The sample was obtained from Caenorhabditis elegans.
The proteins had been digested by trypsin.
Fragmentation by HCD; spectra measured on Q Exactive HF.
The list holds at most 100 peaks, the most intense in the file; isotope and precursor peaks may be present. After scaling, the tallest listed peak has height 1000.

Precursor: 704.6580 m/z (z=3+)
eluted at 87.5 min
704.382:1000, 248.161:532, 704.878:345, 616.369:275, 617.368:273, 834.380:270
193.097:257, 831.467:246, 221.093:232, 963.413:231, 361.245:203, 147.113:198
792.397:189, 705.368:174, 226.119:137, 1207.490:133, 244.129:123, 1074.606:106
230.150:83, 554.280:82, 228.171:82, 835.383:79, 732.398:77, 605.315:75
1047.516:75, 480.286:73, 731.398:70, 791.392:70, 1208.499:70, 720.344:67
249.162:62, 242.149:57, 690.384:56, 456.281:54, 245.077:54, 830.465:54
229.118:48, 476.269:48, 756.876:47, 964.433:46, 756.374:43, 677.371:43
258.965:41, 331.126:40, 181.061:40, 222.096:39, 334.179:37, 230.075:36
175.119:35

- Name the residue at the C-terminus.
  The residue is lysine (K).

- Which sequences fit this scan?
  VKLDFSSQDEENDEDLTK (confidence 99%)

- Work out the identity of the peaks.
    147.113 y1
  228.171 b2
  229.118 internal LD
  230.150 y2-H2O
  245.077 internal DE
  248.161 y2
  249.162 y2 M+1
  331.126 internal SQD
  361.245 y3
  456.281 b4
  476.269 y4
  605.315 y5
  690.384 b6
  720.344 y6
  834.380 y7
  835.383 y7 M+1
  1207.490 y10
  1208.499 y10 M+1

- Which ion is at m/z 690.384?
  The m/z 690.384 peak is b6, meaning the first 6 residues (VKLDFS), charge 1+.

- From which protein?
  Synaptotagmin-1 (snt-1, P34693), residues 2 to 19.

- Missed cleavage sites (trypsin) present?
  1, on the C-terminal side of K2.

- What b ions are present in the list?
  b2, b4 and b6.